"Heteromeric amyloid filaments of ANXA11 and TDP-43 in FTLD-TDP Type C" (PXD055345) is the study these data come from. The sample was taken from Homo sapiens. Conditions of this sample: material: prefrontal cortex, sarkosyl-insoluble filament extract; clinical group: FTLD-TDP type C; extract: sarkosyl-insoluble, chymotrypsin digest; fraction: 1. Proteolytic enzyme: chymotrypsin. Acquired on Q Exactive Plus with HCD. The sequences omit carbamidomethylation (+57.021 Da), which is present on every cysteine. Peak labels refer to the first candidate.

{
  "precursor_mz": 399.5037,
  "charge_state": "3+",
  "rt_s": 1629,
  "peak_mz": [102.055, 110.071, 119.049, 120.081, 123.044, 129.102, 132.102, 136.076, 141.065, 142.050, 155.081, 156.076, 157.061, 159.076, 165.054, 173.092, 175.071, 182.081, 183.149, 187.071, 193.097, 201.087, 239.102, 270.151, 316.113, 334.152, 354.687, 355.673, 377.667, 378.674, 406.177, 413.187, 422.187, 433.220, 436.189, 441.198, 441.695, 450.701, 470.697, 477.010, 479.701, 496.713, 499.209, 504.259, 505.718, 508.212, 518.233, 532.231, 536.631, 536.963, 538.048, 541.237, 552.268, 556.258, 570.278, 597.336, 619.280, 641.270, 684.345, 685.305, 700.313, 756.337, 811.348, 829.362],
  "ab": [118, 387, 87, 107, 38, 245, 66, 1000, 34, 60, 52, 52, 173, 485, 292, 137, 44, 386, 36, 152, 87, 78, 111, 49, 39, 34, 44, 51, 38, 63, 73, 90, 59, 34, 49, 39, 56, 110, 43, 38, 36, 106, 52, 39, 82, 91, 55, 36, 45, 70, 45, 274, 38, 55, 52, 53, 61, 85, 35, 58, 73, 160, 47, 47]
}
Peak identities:
  182.081 y1 +Y
  239.102 y2 +G
  441.198 y7^2
  505.718 y8^2 +E
  541.237 y9^2 +A
  187.071 b2 +DA
  316.113 b3 +E
  619.280 b5 +FR
  756.337 b6 +H
  378.674 b6^2
  436.189 b7^2 +D
  479.701 b8^2 +S
  508.212 b9^2 +G
  496.713 y8-H2O^2
  532.231 y9-H2O^2
  470.697 b8-H2O^2
  499.209 b9-H2O^2
  159.076 a2
  173.092 int AE-CO
  201.087 int AE
  433.220 int EFR
  504.259 int AEFR
  556.258 int FRHD
  570.278 int EFRH
  102.055 imm. E
  110.071 imm. H
  120.081 imm. F
  136.076 imm. Y
Likeliest peptide: DAEFRHDSGY 99%
PTMs: none; Formula: C51H69N15O19; Error: -0.1 ppm; Matched intensity: 63%; Backbone bonds with an ion: 8 of 9; Observed mass: 1195.489 Da; Termini: one end was not made by the enzyme